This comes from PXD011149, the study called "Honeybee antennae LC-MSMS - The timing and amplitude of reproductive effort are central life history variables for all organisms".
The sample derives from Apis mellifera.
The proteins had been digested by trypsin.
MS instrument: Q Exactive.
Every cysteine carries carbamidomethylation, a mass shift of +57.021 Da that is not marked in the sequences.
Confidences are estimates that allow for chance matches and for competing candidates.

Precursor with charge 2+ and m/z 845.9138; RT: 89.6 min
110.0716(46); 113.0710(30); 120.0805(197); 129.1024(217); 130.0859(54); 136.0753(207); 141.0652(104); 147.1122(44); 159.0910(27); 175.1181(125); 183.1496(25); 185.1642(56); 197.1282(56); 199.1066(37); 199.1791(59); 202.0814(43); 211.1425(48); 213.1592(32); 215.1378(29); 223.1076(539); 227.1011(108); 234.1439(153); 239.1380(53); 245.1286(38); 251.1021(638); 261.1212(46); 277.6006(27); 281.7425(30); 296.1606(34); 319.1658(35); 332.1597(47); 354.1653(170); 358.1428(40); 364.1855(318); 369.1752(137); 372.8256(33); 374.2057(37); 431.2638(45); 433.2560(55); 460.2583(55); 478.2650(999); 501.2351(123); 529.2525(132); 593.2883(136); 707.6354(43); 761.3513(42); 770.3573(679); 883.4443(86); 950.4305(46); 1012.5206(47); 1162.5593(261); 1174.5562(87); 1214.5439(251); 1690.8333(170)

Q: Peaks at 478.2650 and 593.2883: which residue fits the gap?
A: The spacing of 115.0233 matches aspartate (D), whose residue mass is 115.0269.

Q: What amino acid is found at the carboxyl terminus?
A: K = lysine.

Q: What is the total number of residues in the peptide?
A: Number of residues: 14.

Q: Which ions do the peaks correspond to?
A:
147.1122 → y1+ +K
234.1439 → y2+ +S
478.2650 → y4+ +PF
593.2883 → y5+ +D
950.4305 → y8+ +DEL
1214.5439 → y10+ +TY
251.1021 → b2+ +SY
364.1855 → b3+ +L
129.1024 → y1-H2O+
130.0859 → y1-NH3+
460.2583 → y4-H2O+
223.1076 → a2+
197.1282 → internal IT-H2O
215.1378 → internal IT
245.1286 → internal PF
332.1597 → internal PFS
120.0805 → Imm-F
136.0753 → Imm-Y

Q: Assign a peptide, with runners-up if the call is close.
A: SYLITYDELDPFSK - confident, 99%